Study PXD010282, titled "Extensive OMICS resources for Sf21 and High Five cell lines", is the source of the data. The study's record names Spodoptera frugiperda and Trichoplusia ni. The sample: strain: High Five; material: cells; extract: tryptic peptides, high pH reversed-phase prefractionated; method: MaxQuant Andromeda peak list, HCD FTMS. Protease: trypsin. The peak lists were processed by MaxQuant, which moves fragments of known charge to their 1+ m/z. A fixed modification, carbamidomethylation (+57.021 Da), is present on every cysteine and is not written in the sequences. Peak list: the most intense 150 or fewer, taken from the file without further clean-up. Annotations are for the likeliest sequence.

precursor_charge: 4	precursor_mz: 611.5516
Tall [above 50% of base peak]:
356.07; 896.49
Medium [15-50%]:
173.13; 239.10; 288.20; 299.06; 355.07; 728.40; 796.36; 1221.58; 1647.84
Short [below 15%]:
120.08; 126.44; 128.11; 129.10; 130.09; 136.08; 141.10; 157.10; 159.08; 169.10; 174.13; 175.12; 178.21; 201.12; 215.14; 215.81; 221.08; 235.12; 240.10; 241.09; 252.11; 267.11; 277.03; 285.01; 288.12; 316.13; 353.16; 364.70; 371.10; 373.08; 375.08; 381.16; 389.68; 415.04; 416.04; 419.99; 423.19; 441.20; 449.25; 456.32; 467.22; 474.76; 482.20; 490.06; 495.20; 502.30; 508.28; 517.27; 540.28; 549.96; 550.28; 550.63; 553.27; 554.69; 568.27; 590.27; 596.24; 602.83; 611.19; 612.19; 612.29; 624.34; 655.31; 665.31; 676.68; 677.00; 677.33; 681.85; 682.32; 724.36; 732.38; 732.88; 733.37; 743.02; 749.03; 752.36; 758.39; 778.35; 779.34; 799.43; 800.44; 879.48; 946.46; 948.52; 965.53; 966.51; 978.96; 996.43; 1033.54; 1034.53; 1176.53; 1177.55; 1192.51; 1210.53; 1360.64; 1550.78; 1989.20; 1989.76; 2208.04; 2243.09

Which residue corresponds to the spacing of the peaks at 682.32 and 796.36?
A gap of 114.04 fits asparagine (N), residue mass 114.04.

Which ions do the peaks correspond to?
175.12 y1 +R; 288.20 y2 +I; 502.30 y4 +VD; 728.40 y6 +PE; 364.70 y6^2+; 799.43 y7 +A; 896.49 y8 +P; 1033.54 y9 +H; 517.27 y9^2+; 624.34 y11^2+ +TL; 681.85 y12^2+ +D; 732.38 y13^2+ +T; 1550.78 y14 +S; 1647.84 y15 +P; 549.96 y15^3+; 2243.09 y20; 201.12 b2 +SL; 553.27 b5 +TNH; 682.32 b6 +E; 796.36 b7 +N; 508.28 y9-H2O^2+; 778.35 b7-H2O; 779.34 b7-NH3; 389.68 b7-H2O^2+; 173.13 a2; 141.10 internal PA-CO; 169.10 internal PA; 215.14 internal LT; 235.12 internal HP; 252.11 internal NH; 267.11 internal HE; 353.16 internal TNH; 381.16 internal NHE; 441.20 internal PEVD; 449.25 internal TLHP; 467.22 internal DTLH; 482.20 internal TNHE; 174.13 a2 M+1

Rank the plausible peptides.
SLTNHENPSTDTLHPAPEVDIR (0.99)